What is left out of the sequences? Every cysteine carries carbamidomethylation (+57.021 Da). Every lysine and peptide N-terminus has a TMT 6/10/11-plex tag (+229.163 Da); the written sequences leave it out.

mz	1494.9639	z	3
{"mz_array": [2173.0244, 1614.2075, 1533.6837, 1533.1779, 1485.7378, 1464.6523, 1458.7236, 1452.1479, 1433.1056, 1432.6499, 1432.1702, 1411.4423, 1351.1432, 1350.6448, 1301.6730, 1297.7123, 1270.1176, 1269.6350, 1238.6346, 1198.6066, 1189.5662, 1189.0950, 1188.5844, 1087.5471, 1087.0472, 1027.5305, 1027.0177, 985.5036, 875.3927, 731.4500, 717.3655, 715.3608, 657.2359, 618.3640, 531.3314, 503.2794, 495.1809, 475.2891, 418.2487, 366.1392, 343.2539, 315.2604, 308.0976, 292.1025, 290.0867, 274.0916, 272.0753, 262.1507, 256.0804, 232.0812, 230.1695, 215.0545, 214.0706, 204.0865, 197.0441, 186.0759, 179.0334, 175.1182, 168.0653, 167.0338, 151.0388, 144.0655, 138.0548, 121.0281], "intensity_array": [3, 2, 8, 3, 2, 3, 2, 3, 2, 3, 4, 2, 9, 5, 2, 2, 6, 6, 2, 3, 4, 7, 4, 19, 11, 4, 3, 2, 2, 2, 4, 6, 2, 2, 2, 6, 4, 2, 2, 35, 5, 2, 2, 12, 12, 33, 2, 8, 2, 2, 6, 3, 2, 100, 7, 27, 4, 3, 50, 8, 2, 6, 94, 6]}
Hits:
1. LCPDCPLLAPLN(+2511.86)DSR via the M+1 peak (confidence 0.90)
PTMs: an N-glycan of composition HexNAc4Hex5NeuAc2NeuGc1 on N12 | Elemental formula: C176[13C]4H294N29[15N]O96S2 | Cleavages seen: 8 of 14 | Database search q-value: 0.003 | Protein's organism: Bos taurus | Precursor neutral mass: 4481.870 Da (M+1 peak) | Residues the ladder does not order: P3-D4, P6-L8, P10-D13
Explained peaks: 138.0548 (HexNAc fragment oxonium); 144.0655 (HexNAc fragment oxonium); 168.0653 (HexNAc-2H2O oxonium); 175.1182 (y1); 186.0759 (HexNAc-H2O oxonium); 204.0865 (HexNAc oxonium); 230.1695 (intact tag); 262.1507 (y2); 274.0916 (NeuAc-H2O oxonium); 290.0867 (NeuGc-H2O oxonium); 292.1025 (NeuAc oxonium); 308.0976 (NeuGc oxonium); 315.2604 (a1); 343.2539 (b1); 366.1392 (HexHexNAc oxonium); 475.2891 (a2); 503.2794 (b2); 657.2359 (HexHexNAcNeuAc oxonium); 715.3608 (b4); 875.3927 (b5); 985.5036 (Y0++); 1087.0472 (Y1++); 1087.5471 (Y1++ isotope); 1188.5844 (Y2++); 1189.0950 (Y2++ isotope); 1198.6066 (b8); 1238.6346 (y11-NH3); 1269.6350 (b9); 1350.6448 (Y4++); 1351.1432 (Y4++ isotope)

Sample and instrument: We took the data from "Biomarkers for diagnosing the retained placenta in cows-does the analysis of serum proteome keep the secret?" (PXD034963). Species sampled: Bos taurus. The study asked whether the serum proteome of dairy cows reveals biomarkers of retained placenta. Serum collected 12-24 h after calving from 9 cows with retained placenta and 6 with physiologic puerperium was compared by TMT-labelled LC-MS/MS, with each run holding five samples plus a pooled internal standard. Recorded for this sample: material: serum; time: 12-24 h after calving; mixed groups: retained placenta and physiologic puerperium samples plus pooled internal standard. Proteins were subjected to digestion with trypsin. The instrument in this experiment was Q Exactive.